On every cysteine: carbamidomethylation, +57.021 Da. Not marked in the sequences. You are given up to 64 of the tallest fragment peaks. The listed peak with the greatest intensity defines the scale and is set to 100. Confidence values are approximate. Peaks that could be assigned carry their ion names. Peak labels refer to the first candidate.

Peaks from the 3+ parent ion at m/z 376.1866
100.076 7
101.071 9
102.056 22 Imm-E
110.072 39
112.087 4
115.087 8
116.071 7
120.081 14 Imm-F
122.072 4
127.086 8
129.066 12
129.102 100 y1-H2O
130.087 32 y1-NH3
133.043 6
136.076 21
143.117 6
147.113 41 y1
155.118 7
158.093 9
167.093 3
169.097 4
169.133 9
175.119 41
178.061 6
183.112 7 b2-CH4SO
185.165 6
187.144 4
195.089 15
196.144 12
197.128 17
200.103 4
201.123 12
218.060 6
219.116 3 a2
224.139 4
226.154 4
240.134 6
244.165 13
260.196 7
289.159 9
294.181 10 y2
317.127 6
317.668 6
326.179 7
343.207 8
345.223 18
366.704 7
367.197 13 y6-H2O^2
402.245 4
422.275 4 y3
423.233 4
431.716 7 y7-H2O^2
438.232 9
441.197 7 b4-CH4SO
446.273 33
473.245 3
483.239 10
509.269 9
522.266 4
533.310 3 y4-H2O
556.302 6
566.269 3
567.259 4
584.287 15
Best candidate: M[+15.9949]VEEAEKFK - very likely, 90%
Theoretical neutral mass: 1125.5376 Da; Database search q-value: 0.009; From protein: non-chaperonin molecular chaperone ATPase (hsp70-2, Q7RW06); Location: 494-502; Precursor neutral mass: 1125.538 Da

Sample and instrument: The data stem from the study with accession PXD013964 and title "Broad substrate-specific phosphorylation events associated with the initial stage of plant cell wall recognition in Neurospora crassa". Organism of origin: Neurospora crassa. Experimental condition: strain: FGSC 2489; genotype: wild type; medium: Vogel's salts, pre-grown on 2% sucrose; treatment: glucomannodextrins; dose: 2 mM; time: 2 minute. Protein cleavage by trypsin. Recorded on Q Exactive.